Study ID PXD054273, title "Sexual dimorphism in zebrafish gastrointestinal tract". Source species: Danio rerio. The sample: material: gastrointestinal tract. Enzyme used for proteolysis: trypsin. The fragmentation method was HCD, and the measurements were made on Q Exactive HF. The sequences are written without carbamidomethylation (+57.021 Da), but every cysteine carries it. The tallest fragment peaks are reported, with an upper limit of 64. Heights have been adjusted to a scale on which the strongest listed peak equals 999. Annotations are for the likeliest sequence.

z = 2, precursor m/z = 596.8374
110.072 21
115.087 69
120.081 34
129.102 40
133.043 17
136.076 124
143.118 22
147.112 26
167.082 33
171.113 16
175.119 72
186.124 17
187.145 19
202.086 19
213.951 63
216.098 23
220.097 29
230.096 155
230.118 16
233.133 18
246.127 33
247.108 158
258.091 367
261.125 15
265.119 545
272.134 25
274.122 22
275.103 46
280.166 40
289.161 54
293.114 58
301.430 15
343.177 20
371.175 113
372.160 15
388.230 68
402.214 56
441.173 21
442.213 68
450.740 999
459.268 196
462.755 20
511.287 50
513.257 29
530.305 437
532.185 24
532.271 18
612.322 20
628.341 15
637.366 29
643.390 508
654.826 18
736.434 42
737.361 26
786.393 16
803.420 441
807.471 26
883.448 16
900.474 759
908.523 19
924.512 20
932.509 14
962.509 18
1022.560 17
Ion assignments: 136.08 Y immonium, 143.12 a2, 171.11 b2, 175.12 y1, 637.37 y5, 736.43 y6, 807.47 y7, 908.52 y8, 1022.56 y9
Interpretation: VANTAVYLVSR (prob. 0.60)
Measured neutral mass: 1191.660 Da